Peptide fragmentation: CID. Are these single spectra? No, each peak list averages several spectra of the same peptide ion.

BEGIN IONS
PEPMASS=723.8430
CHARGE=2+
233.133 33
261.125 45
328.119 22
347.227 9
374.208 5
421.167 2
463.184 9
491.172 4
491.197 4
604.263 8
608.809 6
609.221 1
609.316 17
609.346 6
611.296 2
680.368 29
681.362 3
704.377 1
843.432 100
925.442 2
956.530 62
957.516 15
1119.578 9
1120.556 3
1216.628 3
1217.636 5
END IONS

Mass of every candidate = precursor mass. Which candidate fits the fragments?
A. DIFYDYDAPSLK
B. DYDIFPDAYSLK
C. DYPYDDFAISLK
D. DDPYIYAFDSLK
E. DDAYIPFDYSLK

Best fit: D

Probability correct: 0.99
Peak assignments:
347.227 y3
609.316 y5
680.368 y6
843.432 y7
956.530 y8
1119.578 y9
1216.628 y10
608.809 y10^2+
328.119 b3
491.172 b4
604.263 b5
463.184 a4
233.133 int(PY-CO)
261.125 int(PY)
374.208 int(PYI)
421.167 int(AFDS)
681.362 y6 isotope